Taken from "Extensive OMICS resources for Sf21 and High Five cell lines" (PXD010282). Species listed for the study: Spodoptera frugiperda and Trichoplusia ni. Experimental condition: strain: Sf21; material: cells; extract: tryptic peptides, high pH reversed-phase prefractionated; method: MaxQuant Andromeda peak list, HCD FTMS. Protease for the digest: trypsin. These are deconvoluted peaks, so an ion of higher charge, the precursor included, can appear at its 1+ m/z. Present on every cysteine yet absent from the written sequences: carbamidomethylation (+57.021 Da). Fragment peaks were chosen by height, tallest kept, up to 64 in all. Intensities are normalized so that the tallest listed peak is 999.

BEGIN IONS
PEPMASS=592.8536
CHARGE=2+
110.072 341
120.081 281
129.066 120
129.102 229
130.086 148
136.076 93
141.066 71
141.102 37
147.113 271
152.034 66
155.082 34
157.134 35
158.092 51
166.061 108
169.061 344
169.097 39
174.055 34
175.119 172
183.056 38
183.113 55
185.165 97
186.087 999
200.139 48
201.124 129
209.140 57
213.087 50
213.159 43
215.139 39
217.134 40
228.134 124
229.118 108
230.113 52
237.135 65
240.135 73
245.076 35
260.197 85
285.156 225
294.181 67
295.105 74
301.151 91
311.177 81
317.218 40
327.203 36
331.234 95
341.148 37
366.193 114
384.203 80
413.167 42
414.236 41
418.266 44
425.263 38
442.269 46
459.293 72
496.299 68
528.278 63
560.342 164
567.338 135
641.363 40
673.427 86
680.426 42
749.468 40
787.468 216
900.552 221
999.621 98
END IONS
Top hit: GQVLNLTQALK, 99%
Elemental formula: C52H93N15O16
Precursor error: +0.1 ppm
Explained intensity: 56%
Observed mass: 1183.693 Da
Order taken from the database: G1-Q2
Ions assigned:
y1-H2O 129.102
y1-NH3 130.086
y1 147.113
a2 158.092
b2-NH3 169.061
internal VL-CO 185.165
b2 186.087
internal QV-CO 200.139
internal VL 213.159
internal LT 215.139
internal QV 228.134
internal TQ 230.113
y2 260.197
b3 285.156
internal TQA 301.151
internal VLN 327.203
y3 331.234
internal LTQA 414.236
y4-NH3 442.269
y4 459.293
y5 560.342
y6 673.427
y7 787.468
y8 900.552
y9 999.621